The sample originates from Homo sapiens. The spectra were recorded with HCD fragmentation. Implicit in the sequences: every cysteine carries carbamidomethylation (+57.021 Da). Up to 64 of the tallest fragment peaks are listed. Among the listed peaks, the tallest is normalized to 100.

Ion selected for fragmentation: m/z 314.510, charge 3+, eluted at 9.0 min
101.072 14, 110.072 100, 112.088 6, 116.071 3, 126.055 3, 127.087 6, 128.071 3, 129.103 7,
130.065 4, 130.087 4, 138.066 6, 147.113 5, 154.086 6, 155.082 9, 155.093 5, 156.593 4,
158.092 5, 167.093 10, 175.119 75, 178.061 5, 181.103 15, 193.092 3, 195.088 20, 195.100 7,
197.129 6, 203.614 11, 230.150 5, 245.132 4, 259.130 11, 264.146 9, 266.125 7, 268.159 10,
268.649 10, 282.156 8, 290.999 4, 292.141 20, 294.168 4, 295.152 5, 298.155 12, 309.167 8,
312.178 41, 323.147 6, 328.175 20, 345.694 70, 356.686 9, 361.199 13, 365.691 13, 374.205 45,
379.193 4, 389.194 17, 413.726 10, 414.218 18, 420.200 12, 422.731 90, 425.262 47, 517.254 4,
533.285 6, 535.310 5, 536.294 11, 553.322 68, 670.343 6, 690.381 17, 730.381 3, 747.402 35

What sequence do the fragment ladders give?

The precursor at m/z 314.510, charge 3+, has a neutral mass of 940.508 Da.

The y-ion series, read from the C-terminus, with a start of 19.018 (water plus a proton):
y1 175.119: +156.101 = R
y2 312.178: +137.059 = H
y3 425.262: +113.084 = L/I
y4 553.322: +128.060 = Q
y5 690.381: +137.059 = H
y6 747.402: +57.021 = G
Step from the final y ion to the whole peptide (MH+): 194.11 = a mass that would fit P + P

b series, N-terminal end first, starting from the mass of a proton (1.007):
b ion 389.194: +388.187 = a gap, left open
b ion 517.254: +128.060 = Q
Last b ion to MH+ minus water: 406.25 = a gap, left open

So far the sequence reads <gap 194.11>GHQLHR, with masses in place of the unread parts. Read L as L or I.

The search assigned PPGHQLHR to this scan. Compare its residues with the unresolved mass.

PP accounts for the 194.11 gap (calc. 194.106).
Total: 940.499 Da calculated, 940.508 Da from the precursor.

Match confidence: high, 90%
Marked peaks:
101.072	Q immonium
110.072	H immonium
112.088	R-NH3 immonium
127.087	internal PG-CO
155.082	internal PG
156.593	y2 2+
158.092	y1-NH3
167.093	internal GH-CO
175.119	y1
195.088	internal GH
195.100	b4 2+
259.130	b5 2+
266.125	internal HQ
268.649	y4-NH3 2+
282.156	y7 3+
292.141	internal PGH
294.168	y2-H2O
295.152	y2-NH3
312.178	y2
323.147	internal GHQ
345.694	y5 2+
361.199	a4
365.691	y6-NH3 2+
374.205	y6 2+
389.194	b4
414.218	y7-NH3 2+
420.200	internal PGHQ
422.731	y7 2+
425.262	y3
517.254	b5
533.285	internal PGHQL
535.310	y4-H2O
536.294	y4-NH3
553.322	y4
670.343	internal PGHQLH
690.381	y5
730.381	y6-NH3
747.402	y6